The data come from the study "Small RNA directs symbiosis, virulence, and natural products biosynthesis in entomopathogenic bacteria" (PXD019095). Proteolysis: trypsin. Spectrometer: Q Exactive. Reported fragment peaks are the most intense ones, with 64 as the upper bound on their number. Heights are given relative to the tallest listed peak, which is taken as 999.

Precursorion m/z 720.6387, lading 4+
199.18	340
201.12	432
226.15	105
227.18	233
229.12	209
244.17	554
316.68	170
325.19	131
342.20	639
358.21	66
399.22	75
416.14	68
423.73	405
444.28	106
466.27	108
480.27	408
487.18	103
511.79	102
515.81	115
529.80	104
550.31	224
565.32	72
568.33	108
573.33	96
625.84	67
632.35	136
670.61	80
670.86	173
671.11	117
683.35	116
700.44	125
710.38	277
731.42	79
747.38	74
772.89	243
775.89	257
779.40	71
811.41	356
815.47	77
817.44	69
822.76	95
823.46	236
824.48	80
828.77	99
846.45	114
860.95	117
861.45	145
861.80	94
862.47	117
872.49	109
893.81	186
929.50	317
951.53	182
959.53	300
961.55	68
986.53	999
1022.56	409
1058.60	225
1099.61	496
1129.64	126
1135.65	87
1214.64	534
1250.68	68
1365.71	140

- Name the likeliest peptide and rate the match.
  SLPVQGLHVDLVAGQDDIAQLHESLPK
Match confidence: very strong
Lower-ranked matches: -

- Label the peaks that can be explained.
  b2 (201.12) | y2-H2O (226.15) | y2 (244.17) | internal-PVQ (325.19) | internal-DLVA (399.22) | internal-GQDD (416.14) | y4 (444.28) | b9^2+ (466.27) | y9^2+ (511.79) | y10^2+ (568.33) | y5 (573.33) | y11^2+ (625.84) | internal-PVQGLH (632.35) | y25^4+ (670.61) | y25^4+ 13C (670.86) | y25^4+ 13C2 (671.11) | y12^2+ (683.35) | y6 (710.38) | y13^2+ (747.38) | y14^2+ (775.89) | y15^2+ (811.41) | y7 (823.46) | y7 13C (824.48) | y16^2+ (860.95) | y24^3+ (861.45) | y24^3+ 13C (861.80) | y25^3+ (893.81) | y8 (951.53) | y9 (1022.56) | y10 (1135.65) | y11 (1250.68) | y12 (1365.71)